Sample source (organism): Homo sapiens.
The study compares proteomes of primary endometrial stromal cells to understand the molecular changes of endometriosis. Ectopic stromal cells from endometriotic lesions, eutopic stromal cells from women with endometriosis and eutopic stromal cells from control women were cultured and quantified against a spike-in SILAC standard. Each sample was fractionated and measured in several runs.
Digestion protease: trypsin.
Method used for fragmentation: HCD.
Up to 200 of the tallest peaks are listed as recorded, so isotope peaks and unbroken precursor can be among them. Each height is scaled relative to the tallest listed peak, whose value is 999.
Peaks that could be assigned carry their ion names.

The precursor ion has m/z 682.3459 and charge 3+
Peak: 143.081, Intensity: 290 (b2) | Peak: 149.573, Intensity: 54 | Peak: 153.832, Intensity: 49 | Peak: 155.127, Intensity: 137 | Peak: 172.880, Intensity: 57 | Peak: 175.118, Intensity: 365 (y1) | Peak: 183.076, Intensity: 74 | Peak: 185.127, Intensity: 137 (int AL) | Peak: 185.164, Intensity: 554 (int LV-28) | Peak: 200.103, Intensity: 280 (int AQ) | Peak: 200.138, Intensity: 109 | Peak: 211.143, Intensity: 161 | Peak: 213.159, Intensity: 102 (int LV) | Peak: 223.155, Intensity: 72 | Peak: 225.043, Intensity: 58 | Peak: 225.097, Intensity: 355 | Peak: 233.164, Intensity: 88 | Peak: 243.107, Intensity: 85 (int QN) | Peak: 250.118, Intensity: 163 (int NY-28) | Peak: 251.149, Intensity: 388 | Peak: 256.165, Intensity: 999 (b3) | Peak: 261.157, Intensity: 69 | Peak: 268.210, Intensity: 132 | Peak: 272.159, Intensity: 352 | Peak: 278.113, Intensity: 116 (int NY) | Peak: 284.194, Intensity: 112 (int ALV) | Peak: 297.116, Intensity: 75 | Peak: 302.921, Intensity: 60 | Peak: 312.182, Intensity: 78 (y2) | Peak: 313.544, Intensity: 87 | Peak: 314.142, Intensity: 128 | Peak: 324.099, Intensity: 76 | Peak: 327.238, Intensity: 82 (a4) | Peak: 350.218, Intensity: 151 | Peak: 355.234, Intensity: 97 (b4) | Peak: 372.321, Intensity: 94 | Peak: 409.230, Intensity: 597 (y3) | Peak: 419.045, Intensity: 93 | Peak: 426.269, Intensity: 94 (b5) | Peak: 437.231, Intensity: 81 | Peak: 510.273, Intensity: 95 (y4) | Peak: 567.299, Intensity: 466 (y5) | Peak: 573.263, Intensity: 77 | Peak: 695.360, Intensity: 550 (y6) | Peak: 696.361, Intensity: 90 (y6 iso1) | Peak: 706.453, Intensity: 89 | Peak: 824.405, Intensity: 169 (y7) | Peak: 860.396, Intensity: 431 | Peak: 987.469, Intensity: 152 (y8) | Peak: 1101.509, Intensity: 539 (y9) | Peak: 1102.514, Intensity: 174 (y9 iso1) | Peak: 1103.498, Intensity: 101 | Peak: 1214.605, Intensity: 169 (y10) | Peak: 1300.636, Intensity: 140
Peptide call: AALVAQNYINYQ(deam)QGTPHR (95%)
Theoretical neutral mass: 2044.0126 Da
Cleavages seen: 14 of 17
Protein's organism: Homo sapiens
Observed mass: 2044.016 Da
Order not shown by the fragments: Q6-Y8